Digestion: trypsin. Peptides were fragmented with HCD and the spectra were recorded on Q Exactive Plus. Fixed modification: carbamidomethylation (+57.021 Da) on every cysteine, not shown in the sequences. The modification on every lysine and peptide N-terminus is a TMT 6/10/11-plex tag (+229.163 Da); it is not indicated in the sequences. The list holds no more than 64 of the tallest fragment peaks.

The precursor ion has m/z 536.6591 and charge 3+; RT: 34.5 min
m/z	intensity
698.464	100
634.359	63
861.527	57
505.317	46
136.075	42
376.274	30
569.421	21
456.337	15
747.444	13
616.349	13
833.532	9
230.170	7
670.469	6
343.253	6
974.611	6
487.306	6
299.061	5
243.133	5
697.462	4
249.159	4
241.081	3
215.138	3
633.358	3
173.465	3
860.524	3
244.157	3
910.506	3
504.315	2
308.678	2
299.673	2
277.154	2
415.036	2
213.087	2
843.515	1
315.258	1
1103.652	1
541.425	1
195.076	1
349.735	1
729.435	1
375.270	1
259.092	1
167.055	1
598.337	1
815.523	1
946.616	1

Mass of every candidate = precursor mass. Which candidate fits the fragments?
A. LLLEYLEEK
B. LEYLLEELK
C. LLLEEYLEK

Best fit: A
Matched ions (b and y): 13 for A, 7 for B and 9 for C.

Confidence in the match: near certain, 99%
Peak annotations:
136.075	imm. Y
215.138	internal LE-CO
230.170	intact tag
241.081	internal EE-H2O
243.133	internal LE
244.157	y2-H2O²⁺
249.159	internal YL-CO
259.092	internal EE
277.154	internal YL
308.678	y3-H2O²⁺
315.258	a1
343.253	b1
376.274	y1
456.337	b2
487.306	y2-H2O
505.317	y2
541.425	a3
569.421	b3
616.349	y3-H2O
633.358	y8²⁺
634.359	y3
670.469	a4
698.464	b4
729.435	y4-H2O
747.444	y4
833.532	a5
843.515	b5-H2O
861.527	b5
910.506	y5
946.616	a6
974.611	b6
1103.652	b7